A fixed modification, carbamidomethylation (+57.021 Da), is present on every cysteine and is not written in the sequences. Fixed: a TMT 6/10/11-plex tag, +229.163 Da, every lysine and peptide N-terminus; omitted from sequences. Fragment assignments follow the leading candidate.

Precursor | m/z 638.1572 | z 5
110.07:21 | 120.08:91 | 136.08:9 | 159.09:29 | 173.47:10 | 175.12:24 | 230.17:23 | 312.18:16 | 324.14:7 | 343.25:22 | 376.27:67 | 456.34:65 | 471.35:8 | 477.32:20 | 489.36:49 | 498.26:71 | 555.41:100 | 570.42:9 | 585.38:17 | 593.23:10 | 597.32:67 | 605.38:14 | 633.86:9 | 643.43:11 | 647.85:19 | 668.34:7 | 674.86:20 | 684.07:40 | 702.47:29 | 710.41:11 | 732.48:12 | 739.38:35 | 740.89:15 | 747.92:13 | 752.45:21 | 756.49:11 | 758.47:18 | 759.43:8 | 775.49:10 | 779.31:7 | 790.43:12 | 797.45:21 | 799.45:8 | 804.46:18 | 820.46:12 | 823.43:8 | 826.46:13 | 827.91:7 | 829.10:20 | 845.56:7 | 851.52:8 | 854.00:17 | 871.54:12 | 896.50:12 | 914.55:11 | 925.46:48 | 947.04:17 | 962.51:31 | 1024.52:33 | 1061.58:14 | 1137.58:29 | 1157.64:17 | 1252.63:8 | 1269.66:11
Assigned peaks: b3 at 555.41; imm. F at 120.08; y3 at 498.26; y4 at 597.32; b2 at 456.34; b13+++ at 684.07; imm. W at 159.09; y9 at 1137.58; b4 at 702.47; y1 at 175.12; cleaved tag at 230.17; b1 at 343.25; y6 at 797.45; imm. H at 110.07; y18+++ at 829.10; b9++ at 647.85; y11++ at 804.46; b8 at 1157.64; y12++ at 854.00; y13++ at 947.04; y2 at 312.18; b10++ at 740.89; y10++ at 747.92; b17+++ at 826.46; b11++ at 790.43; int(WVLK) at 756.49; y5 at 710.41; b6 at 914.55; int(PDENH) at 593.23; int(VLK) at 570.42; int(LK) at 471.35; b15+++ at 759.43; int(PDENHW) at 779.31; int(HW) at 324.14
Candidate sequences:
* LLVFPDENHWVLKPENSLVWHR (confidence 0.99)
Modifications: only the fixed ones | Elemental formula: C145[13C]8H230N36[15N]2O36 | Error: -1.5 ppm | Cleavages seen: 18 of 21 | Protein: Chromatin modification-related protein EAF6 (CTHT_0056650, G0SCB7) | Position in protein: 861-882

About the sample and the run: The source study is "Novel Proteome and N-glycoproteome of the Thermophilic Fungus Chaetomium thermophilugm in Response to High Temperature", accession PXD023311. Origin (species): Thermochaetoides thermophila. Recorded for this sample: strain: CGMCC 3.17990; material: mycelium; medium: CCM medium; time: 3 days growth; temperature: 30, 50 and 55 °C mixed in one TMT set; fraction: 2. Protein cleavage by trypsin. Fragment spectra were generated by HCD and measured on Q Exactive Plus.